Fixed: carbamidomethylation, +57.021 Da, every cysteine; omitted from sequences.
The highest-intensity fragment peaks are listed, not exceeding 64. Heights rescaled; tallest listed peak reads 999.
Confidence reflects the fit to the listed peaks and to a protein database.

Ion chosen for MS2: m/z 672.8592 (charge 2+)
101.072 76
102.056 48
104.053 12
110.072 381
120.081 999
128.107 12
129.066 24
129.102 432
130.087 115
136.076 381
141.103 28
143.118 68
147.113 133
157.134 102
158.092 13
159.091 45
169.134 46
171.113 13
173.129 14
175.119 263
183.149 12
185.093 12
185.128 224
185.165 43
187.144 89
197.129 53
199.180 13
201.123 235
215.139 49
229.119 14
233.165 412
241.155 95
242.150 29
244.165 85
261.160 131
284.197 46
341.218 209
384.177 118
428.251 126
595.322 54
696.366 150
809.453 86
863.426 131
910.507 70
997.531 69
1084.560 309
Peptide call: FLSSTLTSSVFR - 99%
PTMs: none
Elemental formula: C61H97N15O19
Monoisotopic mass: 1343.7085 Da
Mass error: -3.5 ppm
Measured neutral mass: 1343.704 Da
Assignments:
  120.08 imm F
  233.17 a2
  1084.56 y10
  175.12 y1
  201.12 internal-LS
  696.37 y6
  261.16 b2
  187.14 internal-TL-CO
  809.45 y7
  910.51 y8
  997.53 y9
  595.32 y5
  197.13 internal-TL-H2O
  215.14 internal-TL
  173.13 internal-LS-CO
  158.09 y1-NH3

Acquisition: The origin of the sample is Arabidopsis thaliana. Liquid-grown seedling roots treated with NAA; DTSSP crosslinking, microsome solubilisation in CHAPS, anti-GFP magnetic bead co-IP; short SDS-PAGE, in-gel trypsin digestion; C18 nanoLC 60 min gradient, Q Exactive HF, top-12 HCD. Sample details: strain: Col-0; material: roots; treatment: naphthyl acetic acid; dose: 5 µM; time: 3 days after treatment (17 days growth); medium: 0.3x Murashige and Skoog, 1% sucrose, liquid; extract: anti-GFP co-immunoprecipitation of crosslinked microsomes. The protein sample was treated with trypsin for digestion.